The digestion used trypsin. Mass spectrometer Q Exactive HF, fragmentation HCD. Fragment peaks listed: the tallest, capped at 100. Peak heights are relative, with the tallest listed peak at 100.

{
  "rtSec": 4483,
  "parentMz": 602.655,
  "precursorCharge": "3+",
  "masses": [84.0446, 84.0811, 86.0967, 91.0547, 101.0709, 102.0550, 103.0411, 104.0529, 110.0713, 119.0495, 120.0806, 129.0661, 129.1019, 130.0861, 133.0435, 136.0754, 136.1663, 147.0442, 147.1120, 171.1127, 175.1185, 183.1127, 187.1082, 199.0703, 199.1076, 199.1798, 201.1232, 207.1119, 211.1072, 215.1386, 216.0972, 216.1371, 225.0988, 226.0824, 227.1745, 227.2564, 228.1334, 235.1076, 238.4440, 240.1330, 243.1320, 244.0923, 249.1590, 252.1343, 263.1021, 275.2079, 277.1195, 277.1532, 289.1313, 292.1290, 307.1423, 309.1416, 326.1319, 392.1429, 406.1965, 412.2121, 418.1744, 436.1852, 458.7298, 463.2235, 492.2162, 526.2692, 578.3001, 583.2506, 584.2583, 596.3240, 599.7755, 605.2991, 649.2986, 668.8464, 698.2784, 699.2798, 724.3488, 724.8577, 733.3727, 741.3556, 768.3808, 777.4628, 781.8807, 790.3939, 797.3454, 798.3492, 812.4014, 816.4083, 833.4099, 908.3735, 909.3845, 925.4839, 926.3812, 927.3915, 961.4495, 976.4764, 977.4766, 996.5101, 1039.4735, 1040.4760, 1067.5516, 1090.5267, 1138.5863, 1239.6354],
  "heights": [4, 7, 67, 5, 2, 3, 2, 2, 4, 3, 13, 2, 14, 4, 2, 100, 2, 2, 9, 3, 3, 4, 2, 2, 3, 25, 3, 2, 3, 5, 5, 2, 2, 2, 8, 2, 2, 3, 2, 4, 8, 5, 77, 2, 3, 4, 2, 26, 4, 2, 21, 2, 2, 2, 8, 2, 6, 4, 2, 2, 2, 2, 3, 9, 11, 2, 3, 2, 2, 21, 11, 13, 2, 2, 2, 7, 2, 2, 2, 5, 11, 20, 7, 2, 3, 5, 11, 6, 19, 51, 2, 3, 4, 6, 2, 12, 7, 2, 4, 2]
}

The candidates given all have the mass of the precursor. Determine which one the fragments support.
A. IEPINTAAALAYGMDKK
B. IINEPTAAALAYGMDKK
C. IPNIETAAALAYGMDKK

B

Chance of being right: 0.99
Fragment assignments:
84.0446: immonium E-H2O
84.0811: immonium K-NH3
86.0967: immonium L/I
102.0550: immonium E
104.0529: immonium M
129.1019: y(1)-H2O
130.0861: y(1)-NH3
136.0754: immonium Y
147.1120: y(1)
187.1082: y(3)-NH3++
199.1798: a(2)
227.1745: b(2)
252.1343: y(4)-H2O++
275.2079: y(2)
292.1290: internal AYG
578.3001: y(5)
668.8464: y(13)++
724.8577: y(14)-NH3++
733.3727: y(14)++
741.3556: y(6)
781.8807: y(15)-NH3++
790.3939: y(15)++
812.4014: y(7)
925.4839: y(8)
996.5101: y(9)
1067.5516: y(10)
1138.5863: y(11)
1239.6354: y(12)